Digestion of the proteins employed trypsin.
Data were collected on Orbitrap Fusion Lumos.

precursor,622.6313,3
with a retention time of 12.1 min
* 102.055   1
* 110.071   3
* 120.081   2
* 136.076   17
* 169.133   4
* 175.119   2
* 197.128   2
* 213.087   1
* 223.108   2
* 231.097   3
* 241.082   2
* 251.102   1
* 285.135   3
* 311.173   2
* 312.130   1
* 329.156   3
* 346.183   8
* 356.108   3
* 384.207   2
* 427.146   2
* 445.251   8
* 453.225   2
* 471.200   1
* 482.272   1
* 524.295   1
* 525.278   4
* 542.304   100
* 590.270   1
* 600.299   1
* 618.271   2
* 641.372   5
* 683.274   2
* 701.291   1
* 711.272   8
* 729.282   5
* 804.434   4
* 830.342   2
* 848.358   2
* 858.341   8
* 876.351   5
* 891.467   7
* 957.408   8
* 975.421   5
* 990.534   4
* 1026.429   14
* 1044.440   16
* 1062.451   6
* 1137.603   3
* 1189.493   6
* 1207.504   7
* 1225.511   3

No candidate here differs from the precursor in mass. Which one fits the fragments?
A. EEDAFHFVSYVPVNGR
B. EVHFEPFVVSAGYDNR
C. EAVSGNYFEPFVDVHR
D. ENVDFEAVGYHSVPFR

Answer: A
Matched b and y ions by option: 14 for A, 1 for B, 1 for C and 1 for D.

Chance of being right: 99%
Ion assignments: 542.304: y5; 136.076: imm(Y); 1044.440: b9-H2O; 711.272: b6-H2O; 957.408: b8-H2O; 445.251: y4; 858.341: b7-H2O; 346.183: y3; 891.467: y8; 1207.504: b10-H2O; 1062.451: b9; 876.351: b7; 729.282: b6; 641.372: y6; 975.421: b8; 525.278: y5-NH3; 169.133: int. VP-CO; 990.534: y9; 804.434: y7; 110.071: imm(H); 1137.603: y10; 285.135: int. FH; 329.156: y3-NH3; 356.108: b3-H2O; 1225.511: b10; 231.097: a2; 241.082: b2-H2O; 120.081: imm(F); 427.146: b4-H2O; 223.108: int. SY-CO; 175.119: y1; 197.128: int. VP; 311.173: int. PVN; 848.358: a7; 701.291: a6; 471.200: int. DAFH; 102.055: a1; 251.102: int. SY